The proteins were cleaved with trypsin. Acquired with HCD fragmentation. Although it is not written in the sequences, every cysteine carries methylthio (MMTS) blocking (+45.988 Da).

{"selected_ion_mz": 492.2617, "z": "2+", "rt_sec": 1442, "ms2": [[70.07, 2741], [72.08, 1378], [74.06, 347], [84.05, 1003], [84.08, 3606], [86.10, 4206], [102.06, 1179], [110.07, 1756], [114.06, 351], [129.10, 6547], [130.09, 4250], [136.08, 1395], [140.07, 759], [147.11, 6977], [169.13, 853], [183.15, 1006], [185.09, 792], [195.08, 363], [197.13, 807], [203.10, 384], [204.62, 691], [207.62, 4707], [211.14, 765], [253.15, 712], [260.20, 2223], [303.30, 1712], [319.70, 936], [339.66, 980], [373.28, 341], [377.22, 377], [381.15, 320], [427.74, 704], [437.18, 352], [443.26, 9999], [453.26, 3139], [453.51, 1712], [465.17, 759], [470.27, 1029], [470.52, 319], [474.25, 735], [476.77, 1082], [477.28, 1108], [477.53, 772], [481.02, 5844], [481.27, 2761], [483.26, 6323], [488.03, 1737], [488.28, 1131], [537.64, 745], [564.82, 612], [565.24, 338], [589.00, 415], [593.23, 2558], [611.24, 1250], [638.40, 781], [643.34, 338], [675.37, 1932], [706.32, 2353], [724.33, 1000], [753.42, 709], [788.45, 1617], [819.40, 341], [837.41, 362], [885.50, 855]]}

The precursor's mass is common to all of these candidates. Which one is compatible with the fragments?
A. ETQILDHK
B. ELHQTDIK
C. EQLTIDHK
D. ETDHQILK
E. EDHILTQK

D.

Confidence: confident, 99%
What each peak is:
74.06	imm(T)
84.05	imm(E-H2O)
84.08	imm(K-NH3)
86.10	imm(L/I)
102.06	a_1
110.07	imm(H)
129.10	y_1-H2O
130.09	y_1-NH3
147.11	y_1
203.10	a_2
260.20	y_2
319.70	y_5++
373.28	y_3
377.22	y_6++
381.15	int. DHQ
427.74	y_7++
465.17	b_4-H2O
483.26	precursor-H2O++
593.23	b_5-H2O
611.24	b_5
638.40	y_5
706.32	b_6-H2O
724.33	b_6
753.42	y_6
819.40	b_7-H2O
837.41	b_7